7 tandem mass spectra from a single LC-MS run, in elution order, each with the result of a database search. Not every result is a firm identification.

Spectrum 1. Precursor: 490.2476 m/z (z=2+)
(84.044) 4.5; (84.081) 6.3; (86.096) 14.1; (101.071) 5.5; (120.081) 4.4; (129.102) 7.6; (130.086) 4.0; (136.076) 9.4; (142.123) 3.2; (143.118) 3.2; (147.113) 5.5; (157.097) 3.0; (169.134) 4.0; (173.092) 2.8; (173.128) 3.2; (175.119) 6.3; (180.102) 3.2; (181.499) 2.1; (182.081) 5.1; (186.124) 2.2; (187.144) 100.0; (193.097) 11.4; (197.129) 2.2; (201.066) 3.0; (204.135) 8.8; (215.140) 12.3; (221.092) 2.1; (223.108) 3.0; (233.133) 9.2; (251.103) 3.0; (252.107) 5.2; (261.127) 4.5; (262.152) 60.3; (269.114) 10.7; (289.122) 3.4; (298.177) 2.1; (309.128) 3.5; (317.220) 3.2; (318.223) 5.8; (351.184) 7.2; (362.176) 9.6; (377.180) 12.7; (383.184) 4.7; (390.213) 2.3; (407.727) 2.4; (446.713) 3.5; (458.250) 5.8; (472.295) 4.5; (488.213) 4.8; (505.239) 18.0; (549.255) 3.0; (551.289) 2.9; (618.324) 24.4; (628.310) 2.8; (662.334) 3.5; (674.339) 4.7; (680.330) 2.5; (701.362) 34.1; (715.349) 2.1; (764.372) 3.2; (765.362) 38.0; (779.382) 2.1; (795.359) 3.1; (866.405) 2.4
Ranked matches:
  TIM[Oxidation]IQN[Deamidated]SR | 99%
Matched intensity: 68%; Protein: Outer envelope protein 80 (KIW84_057916, A0A9D4X4X6); Residues whose order the peaks leave open: T1-I2
Annotated peaks:
immonium Q-NH3 84.044
immonium L/I 86.096
immonium Q 101.071
y1 175.119
a2 187.144
b2-H2O 197.129
b2 215.140
int IM[Oxidation]-CO 233.133
int IM[Oxidation] 261.127
y2 262.152
b3-CH4SO 298.177
y6-CH4SO++ 351.184
b3 362.176
y3 377.180
y6++ 383.184
precursor-CH4SO++ 458.250
y4-NH3 488.213
y4 505.239
y5 618.324
y6-CH4SO 701.362
y6 765.362

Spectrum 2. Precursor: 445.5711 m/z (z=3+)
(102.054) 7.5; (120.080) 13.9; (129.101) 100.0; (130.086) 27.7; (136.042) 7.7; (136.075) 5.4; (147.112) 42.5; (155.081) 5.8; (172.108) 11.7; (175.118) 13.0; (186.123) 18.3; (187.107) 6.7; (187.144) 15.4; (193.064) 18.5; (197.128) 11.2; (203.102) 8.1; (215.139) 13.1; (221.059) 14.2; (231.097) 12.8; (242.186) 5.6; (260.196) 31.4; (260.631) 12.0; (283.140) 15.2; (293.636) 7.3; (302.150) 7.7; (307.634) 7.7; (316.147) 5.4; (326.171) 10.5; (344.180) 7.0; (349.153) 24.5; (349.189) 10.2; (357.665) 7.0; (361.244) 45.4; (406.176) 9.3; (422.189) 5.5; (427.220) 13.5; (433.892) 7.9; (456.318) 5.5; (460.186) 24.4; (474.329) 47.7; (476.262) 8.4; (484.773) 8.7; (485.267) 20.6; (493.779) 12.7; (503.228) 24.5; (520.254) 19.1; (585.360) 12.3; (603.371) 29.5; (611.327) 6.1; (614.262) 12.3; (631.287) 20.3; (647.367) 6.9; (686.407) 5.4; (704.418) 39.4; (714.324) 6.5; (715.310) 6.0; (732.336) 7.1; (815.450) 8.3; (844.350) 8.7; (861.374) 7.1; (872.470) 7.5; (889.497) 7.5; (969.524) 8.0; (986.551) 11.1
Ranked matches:
  M[Dioxidation]GKPGQTEITLK | 90%
Matched intensity: 81%; Residues whose order the peaks leave open: M1-G2
Annotated peaks:
immonium E 102.054
y1-H2O 129.101
y1-NH3 130.086
a1 136.042
y1 147.112
int PG 155.081
int GK 186.123
int IT-CO 187.144
a2 193.064
int IT-H2O 197.128
int TE-CO 203.102
int IT 215.139
b2 221.059
int TE 231.097
y2-H2O 242.186
y2 260.196
int PGQ 283.140
b6-NH3++ 307.634
b6++ 316.147
int TEI-H2O 326.171
int TEI 344.180
b3 349.153
b7-H2O++ 357.665
y3 361.244
b8-H2O++ 422.189
y4-H2O 456.318
y4 474.329
y9-H2O++ 484.773
y9-NH3++ 485.267
y9++ 493.779
b5 503.228
y5-H2O 585.360
y5 603.371
b6-NH3 614.262
b6 631.287
y6-H2O 686.407
y6 704.418
b7-H2O 714.324
b7-NH3 715.310
b7 732.336
y7-NH3 815.450
b8-NH3 844.350
b8 861.374
y8-NH3 872.470
y8 889.497
y9-NH3 969.524
y9 986.551

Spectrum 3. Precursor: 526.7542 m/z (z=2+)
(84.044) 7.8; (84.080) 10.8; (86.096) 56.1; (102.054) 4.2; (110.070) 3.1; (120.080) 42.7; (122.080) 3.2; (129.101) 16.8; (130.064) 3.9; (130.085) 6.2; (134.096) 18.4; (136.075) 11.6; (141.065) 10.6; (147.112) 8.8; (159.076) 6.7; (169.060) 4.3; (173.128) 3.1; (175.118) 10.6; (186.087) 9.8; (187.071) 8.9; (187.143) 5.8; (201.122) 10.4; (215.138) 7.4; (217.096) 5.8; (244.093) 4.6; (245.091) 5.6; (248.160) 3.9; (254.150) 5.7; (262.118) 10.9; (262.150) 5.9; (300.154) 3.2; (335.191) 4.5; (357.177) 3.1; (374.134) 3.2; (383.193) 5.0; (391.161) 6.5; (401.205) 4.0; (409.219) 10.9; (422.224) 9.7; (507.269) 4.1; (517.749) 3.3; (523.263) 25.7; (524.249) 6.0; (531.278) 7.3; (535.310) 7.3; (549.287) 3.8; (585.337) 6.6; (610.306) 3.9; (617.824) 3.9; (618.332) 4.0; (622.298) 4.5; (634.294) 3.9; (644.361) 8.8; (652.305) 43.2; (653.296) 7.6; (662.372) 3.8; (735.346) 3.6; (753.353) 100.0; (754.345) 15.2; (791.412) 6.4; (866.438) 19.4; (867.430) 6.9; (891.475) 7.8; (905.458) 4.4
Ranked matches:
  AN[Deamidated]ITENFSR | 98%
Matched intensity: 60%; Residues whose order the peaks leave open: A1-N2
Annotated peaks:
immonium E-H2O 84.044
immonium L/I 86.096
immonium E 102.054
immonium F 120.080
a2 159.076
b2-H2O 169.060
y1 175.118
b2 187.071
int IT-CO 187.143
int IT 215.138
int EN 244.093
int NF 262.118
y2 262.150
b3 300.154
b4-H2O 383.193
int ENF 391.161
b4 401.205
y3 409.219
precursor-H2O++ 517.749
y4 523.263
y5-H2O 634.294
y5 652.305
y6-H2O 735.346
y6 753.353
y7 866.438

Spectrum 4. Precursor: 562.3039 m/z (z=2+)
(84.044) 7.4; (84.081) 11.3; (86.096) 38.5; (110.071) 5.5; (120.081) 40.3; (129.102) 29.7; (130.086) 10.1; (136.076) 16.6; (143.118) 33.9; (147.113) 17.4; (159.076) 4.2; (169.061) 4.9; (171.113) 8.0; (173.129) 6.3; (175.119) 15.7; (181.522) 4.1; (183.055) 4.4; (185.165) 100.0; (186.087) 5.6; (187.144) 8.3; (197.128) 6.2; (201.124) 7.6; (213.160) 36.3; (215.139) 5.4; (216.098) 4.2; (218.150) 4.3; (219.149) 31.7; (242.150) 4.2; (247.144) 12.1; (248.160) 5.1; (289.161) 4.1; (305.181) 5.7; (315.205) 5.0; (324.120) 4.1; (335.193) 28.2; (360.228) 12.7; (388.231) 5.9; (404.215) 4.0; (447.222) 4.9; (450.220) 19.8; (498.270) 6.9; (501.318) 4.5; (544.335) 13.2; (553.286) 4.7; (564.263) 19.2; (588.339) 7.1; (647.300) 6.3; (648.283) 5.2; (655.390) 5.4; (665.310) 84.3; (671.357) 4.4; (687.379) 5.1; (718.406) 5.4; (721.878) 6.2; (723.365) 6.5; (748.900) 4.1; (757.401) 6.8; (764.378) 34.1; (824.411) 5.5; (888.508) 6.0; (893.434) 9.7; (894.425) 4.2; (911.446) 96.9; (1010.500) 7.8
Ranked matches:
  LVFVTNN[Deamidated]STK | 98%
Matched intensity: 72%; Protein: Phosphoglycolate phosphatase 1A (KIW84_033377, A0A9D5AZV8); Residues whose order the peaks leave open: L1-V2
Annotated peaks:
immonium K-NH3 84.081
immonium L/I 86.096
immonium F 120.081
y1-H2O 129.102
y1-NH3 130.086
y1 147.113
int VT-CO 173.129
a2 185.165
int VT 201.124
b2 213.160
int TN 216.098
int VF-CO 219.149
int VF 247.144
y2 248.160
y3 335.193
b3 360.228
y8-H2O++ 447.222
y4 450.220
y5 564.263
y6-H2O 647.300
y6-NH3 648.283
y6 665.310
y7 764.378
y8-H2O 893.434
y8-NH3 894.425
y8 911.446

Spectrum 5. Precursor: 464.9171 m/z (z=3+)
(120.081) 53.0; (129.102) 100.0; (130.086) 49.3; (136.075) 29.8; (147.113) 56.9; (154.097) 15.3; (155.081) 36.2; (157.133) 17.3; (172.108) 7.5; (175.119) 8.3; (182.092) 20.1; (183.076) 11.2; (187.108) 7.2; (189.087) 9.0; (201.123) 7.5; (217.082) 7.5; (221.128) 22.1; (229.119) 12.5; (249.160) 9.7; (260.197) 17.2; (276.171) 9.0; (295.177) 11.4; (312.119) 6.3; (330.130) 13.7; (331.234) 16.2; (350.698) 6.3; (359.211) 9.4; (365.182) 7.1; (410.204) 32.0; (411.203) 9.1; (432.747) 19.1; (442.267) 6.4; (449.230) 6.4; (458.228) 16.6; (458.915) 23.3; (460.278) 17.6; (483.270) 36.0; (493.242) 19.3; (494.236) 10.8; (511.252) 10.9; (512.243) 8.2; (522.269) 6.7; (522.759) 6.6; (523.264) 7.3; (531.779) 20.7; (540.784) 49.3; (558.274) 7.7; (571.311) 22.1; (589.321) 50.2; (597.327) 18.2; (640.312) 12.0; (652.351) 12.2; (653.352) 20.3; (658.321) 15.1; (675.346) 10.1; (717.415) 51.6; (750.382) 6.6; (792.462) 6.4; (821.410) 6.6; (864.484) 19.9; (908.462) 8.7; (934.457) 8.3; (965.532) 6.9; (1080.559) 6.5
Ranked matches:
  QALDTFKEQ[Deamidated]ALK | 99%
Matched intensity: 74%; Residues whose order the peaks leave open: Q1-A2
Annotated peaks:
immonium F 120.081
y1-H2O 129.102
y1-NH3 130.086
y1 147.113
a2 172.108
b2-H2O 182.092
b2-NH3 183.076
int DT-CO 189.087
int LD-CO 201.123
int DT 217.082
int LD 229.119
y2 260.197
int FK 276.171
b3-H2O 295.177
int EQ[Deamidated]A-H2O 312.119
int EQ[Deamidated]A 330.130
y3 331.234
y6-NH3++ 350.698
y6++ 359.211
b4-H2O 410.204
y7++ 432.747
y4-H2O 442.267
b8-H2O++ 458.228
precursor-H2O+++ 458.915
y4 460.278
y8++ 483.270
b5-H2O 511.252
b9-H2O++ 522.759
b9-H2O++ iso1 523.264
y9-H2O++ 531.779
y9++ 540.784
b10-H2O++ 558.274
y5-H2O 571.311
y5 589.321
y10++ 597.327
b6-H2O 658.321
y6 717.415
y7 864.484
y8 965.532
y9 1080.559

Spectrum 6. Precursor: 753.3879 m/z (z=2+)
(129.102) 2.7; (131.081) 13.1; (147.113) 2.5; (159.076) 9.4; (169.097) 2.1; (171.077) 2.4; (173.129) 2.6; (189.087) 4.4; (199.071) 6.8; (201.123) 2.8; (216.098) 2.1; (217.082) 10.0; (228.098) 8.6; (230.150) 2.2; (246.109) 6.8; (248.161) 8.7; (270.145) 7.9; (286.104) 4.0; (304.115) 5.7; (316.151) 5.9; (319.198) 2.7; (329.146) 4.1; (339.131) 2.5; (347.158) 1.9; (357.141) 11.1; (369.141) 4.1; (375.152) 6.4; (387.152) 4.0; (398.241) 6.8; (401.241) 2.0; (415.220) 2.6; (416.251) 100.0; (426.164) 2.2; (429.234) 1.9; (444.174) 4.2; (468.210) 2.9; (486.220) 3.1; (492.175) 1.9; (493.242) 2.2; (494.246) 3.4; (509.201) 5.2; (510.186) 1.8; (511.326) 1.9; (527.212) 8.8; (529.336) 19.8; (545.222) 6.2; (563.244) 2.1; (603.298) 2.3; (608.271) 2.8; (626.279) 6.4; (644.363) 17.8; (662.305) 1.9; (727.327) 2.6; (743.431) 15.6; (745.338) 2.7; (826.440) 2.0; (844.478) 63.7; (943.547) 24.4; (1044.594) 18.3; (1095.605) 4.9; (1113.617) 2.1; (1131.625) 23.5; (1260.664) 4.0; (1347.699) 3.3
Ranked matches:
  SASQ[Deamidated]STVTVDIPATK | 99%
Matched intensity: 86%; Residues whose order the peaks leave open: S1-A2
Annotated peaks:
y1-H2O 129.102
a2 131.081
y1 147.113
b2 159.076
int PA 169.097
int ST-H2O 171.077
int TV-CO 173.129
int ST 189.087
int SQ[Deamidated]-H2O 199.071
int TV 201.123
int SQ[Deamidated] 217.082
b3-H2O 228.098
y2-H2O 230.150
b3 246.109
y2 248.161
int PAT 270.145
int SQ[Deamidated]S-H2O 286.104
int SQ[Deamidated]S 304.115
int TVD 316.151
y3 319.198
a4 347.158
b4-H2O 357.141
b4 375.152
y4-H2O 398.241
int TVTV 401.241
int VTVD 415.220
y4 416.251
int TVDI 429.234
b5-H2O 444.174
y5-H2O 511.326
y5 529.336
b6-H2O 545.222
y6 644.363
b7 662.305
y7 743.431
b8-H2O 745.338
y8 844.478
y9 943.547
y10 1044.594
y11-H2O 1113.617
y11 1131.625
y12 1260.664
y13 1347.699

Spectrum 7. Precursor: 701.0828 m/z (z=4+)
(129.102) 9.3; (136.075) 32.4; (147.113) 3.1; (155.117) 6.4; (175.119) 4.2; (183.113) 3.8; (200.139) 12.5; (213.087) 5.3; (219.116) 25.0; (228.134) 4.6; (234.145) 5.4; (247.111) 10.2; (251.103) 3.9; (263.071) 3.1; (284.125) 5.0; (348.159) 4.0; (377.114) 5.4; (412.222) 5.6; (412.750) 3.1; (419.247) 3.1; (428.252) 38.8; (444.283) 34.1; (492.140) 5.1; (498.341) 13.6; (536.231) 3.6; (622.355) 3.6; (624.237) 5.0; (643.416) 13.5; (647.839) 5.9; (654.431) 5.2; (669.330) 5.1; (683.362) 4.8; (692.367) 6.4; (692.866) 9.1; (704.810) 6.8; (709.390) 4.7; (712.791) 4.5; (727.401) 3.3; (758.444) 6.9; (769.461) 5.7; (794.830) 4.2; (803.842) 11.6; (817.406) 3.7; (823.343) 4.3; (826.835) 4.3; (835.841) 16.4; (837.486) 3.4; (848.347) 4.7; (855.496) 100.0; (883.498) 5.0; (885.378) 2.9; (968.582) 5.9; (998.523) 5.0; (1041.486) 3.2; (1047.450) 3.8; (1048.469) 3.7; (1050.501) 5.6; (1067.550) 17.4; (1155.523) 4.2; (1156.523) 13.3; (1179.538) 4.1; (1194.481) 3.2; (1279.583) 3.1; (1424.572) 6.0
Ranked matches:
  M[Dioxidation]VTEMAQKVEDGGM[Oxidation]DYIPDAKPLSK | 50%
  MVTEM[Dioxidation]AQKVEDGGM[Oxidation]DYIPDAKPLSK | 40%
The fragments leave the site open.
Protein: Proteasome subunit alpha type-3 (KIW84_011480, A0A9D5BF16)
Annotated peaks for the leading candidate:
y1-H2O 129.102
immonium Y 136.075
y1 147.113
int AK 200.139
int PD 213.087
y2 234.145
int M[Oxidation]D 263.071
int PDA 284.125
int DGGM[Oxidation] 377.114
int PDAK 412.222
y8-H2O++ 419.247
y8++ 428.252
y4 444.283
int PDAKPL 622.355
b5 624.237
y6 643.416
b13++ 704.810
y7 758.444
b7 823.343
b15-H2O++ 826.835
b15++ 835.841
y8-H2O 837.486
y8 855.496
y9 968.582
b9 1050.501
b10 1179.538

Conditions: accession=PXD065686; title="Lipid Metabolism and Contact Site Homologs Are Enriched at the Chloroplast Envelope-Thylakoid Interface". In terms of species, the sample is from Lathyrus oleraceus. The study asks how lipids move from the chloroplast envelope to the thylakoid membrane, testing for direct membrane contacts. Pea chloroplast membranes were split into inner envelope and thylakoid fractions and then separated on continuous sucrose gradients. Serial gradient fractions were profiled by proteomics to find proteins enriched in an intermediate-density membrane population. Pea chloroplasts were lysed, and membranes were separated on discontinuous then continuous sucrose gradients. Fractions were TCA-precipitated, gel-loaded and digested in-gel with trypsin. Peptides were run by nano-LC-MS/MS on a CSH C18 column with an Orbitrap Eclipse and searched with Mascot. Sample conditions: material: chloroplast membrane fraction; extract: sucrose gradient membrane fraction, in-gel tryptic digest. Proteolysis: trypsin. Mass spectrometer used: Orbitrap Eclipse.